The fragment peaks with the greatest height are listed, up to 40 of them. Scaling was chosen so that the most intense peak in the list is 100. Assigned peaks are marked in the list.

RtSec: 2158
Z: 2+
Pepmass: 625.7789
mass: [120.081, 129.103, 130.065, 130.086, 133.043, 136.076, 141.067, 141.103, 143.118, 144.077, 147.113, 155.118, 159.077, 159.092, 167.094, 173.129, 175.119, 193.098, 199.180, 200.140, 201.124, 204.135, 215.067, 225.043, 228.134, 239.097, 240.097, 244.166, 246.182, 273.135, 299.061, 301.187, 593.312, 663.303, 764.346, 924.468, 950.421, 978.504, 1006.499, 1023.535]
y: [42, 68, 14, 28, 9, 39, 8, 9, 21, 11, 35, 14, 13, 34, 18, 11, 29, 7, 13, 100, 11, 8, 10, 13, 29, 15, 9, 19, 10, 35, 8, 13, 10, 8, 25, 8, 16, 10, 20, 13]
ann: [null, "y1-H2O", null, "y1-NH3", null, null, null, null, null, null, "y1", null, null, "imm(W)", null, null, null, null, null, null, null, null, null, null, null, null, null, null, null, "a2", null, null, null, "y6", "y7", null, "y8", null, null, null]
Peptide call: NWWTD(cam)SGAEK
Reliability: unlikely
Also possible: NWWTDSGAE(cam)K [unlikely]
The doubt is over which residue is modified.
Measured neutral mass: 1249.543 Da

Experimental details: Enzymatic digestion was performed using trypsin. Fragmentation by HCD; spectra measured on Q Exactive HF.